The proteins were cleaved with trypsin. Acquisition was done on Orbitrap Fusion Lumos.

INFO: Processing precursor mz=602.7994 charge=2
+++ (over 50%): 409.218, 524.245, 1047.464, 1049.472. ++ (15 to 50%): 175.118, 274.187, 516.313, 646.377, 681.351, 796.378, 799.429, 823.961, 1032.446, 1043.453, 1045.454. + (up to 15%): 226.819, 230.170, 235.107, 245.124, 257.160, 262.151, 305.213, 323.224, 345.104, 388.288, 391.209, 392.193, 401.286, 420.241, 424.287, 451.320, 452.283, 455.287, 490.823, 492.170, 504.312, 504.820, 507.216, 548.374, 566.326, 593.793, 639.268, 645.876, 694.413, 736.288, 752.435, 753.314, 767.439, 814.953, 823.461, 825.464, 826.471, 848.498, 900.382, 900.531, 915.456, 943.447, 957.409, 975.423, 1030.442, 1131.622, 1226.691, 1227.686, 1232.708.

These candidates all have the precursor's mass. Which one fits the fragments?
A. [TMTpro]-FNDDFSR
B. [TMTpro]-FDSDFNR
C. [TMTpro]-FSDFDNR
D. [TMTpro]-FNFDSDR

[TMTpro]-FNDDFSR, labeled A.

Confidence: 99%
Identified fragments: 175.118 (y1 +R); 262.151 (y2 +S); 409.218 (y3 +F); 524.245 (y4 +D); 639.268 (y5 +D); 753.314 (y6 +N); 452.283 (b1 +[TMTpro]-F); 566.326 (b2 +N); 681.351 (b3 +D); 796.378 (b4 +D); 943.447 (b5 +F); 245.124 (y2-NH3); 391.209 (y3-H2O); 392.193 (y3-NH3); 507.216 (y4-NH3); 736.288 (y6-NH3); 424.287 (a1); 915.456 (a5); 593.793 (parent-H2O²⁺); 345.104 (int(NDD)); 492.170 (int(NDDF)); 305.213 (tag ion)